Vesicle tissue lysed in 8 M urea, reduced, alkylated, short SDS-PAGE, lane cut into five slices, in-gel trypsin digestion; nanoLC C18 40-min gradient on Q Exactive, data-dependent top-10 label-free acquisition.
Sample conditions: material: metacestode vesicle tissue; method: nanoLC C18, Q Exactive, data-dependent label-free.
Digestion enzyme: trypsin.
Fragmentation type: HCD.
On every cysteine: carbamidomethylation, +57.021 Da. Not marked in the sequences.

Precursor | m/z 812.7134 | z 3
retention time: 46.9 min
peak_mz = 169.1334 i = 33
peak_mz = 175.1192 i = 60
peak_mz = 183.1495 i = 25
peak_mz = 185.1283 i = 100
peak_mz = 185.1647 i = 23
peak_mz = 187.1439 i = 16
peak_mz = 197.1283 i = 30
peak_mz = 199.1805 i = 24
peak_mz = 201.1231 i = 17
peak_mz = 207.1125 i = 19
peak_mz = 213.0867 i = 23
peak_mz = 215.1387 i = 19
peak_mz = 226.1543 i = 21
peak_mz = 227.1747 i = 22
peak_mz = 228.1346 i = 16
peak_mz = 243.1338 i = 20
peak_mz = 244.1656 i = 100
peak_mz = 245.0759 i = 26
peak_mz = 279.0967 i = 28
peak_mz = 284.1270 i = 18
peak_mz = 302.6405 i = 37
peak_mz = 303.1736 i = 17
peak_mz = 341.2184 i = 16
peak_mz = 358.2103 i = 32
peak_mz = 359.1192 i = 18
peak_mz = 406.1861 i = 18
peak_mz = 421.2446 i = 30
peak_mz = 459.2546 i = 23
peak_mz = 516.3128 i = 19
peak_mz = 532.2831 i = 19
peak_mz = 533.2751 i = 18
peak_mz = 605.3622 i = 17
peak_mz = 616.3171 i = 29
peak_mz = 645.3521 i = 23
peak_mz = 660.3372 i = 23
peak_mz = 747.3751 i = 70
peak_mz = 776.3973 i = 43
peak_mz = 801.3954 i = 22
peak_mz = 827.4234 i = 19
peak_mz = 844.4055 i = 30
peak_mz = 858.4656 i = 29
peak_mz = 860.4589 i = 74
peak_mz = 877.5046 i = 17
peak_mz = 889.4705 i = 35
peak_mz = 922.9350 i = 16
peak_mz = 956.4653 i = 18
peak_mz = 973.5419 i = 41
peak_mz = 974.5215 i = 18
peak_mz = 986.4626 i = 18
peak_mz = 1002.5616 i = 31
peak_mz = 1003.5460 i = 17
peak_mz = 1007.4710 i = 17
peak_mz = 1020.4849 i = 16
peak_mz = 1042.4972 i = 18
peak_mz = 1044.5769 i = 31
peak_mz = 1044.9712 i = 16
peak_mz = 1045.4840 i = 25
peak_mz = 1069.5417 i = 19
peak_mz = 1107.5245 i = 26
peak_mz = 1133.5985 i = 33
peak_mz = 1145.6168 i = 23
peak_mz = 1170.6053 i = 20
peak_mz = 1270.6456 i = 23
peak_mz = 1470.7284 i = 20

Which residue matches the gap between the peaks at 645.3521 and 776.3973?
A residue mass of 131.0405, that of methionine (M), matches the observed gap of 131.0452.

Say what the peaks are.
185.13 -> b2, 226.15 -> y2-18, 244.17 -> y2, 358.21 -> y3, 459.25 -> y4, 645.35 -> y6, 776.40 -> y7, 801.40 -> y14(2+), 889.47 -> y8, 922.94 -> y16(2+), 1002.56 -> y9, 1044.97 -> y18(2+), 1133.60 -> y10, 1270.65 -> y11, 1470.73 -> y13

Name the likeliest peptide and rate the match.
1. IAYDEGWMAEHMLIMSVTNPK (confidence 0.90)

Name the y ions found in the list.
y2, y3, y4, y6, y7, y8, y9, y10, y11, y13, y14, y16 and y18.

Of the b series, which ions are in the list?
b2.

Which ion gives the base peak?
The ion at m/z 244.1656 is y2, corresponding to the last 2 residues (PK), charge 1+.

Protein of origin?
phosphoenolpyruvate carboxykinase (GTP) (I3NX80), residues 276 to 296; it is shared, with other genes numbering 2.